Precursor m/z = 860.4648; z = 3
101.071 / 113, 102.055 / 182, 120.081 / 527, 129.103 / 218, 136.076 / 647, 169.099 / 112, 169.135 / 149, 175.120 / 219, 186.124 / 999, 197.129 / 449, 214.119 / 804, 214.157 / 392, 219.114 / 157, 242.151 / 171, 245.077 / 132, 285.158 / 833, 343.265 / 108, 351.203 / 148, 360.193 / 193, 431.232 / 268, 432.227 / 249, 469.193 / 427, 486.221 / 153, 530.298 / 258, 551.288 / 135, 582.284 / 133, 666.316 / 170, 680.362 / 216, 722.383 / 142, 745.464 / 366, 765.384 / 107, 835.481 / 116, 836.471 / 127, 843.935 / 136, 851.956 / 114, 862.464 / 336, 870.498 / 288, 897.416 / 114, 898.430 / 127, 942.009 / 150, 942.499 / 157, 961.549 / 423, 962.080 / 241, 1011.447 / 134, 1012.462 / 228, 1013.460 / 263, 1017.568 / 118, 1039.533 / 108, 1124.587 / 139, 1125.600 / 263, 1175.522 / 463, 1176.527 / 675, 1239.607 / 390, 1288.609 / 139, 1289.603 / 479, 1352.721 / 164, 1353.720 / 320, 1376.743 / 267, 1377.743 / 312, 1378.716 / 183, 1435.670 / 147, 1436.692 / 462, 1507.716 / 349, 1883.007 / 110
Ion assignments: 175.120 [y1]; 745.464 [y6]; 961.549 [y8]; 1124.587 [y9]; 1239.607 [y10]; 1352.721 [y11]; 242.151 [b2]; 486.221 [b4]; 469.193 [b4-NH3]; 582.284 [b5-NH3]; 680.362 [b6-H2O]; 1039.533 [b9-H2O]; 101.071 [a1]; 214.157 [a2]; 360.193 [internal PVY]; 431.232 [internal PVYA]; 530.298 [internal PVYAV]; 102.055 [Imm-E]; 136.076 [Imm-Y]
Match: QIEDLVPVYAVLDYTN(+0.98)SEIIKR
How sure: good, 90%
Mass error: +7.6 ppm | Protein's organism: Saccharomyces cerevisiae | Neutral mass: 2578.373 Da | Residues the ladder does not order: Q1-I2, E3-D4, L5-V11, T15-N16, S17-K21

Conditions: Taxonomy: Saccharomyces cerevisiae. Recorded for this sample: material: mitochondria; genotype: fmp40 deletion; method: Orbitrap Exploris 480, DDA positive mode. Protein cleavage by trypsin. Ion dissociation was performed by HCD.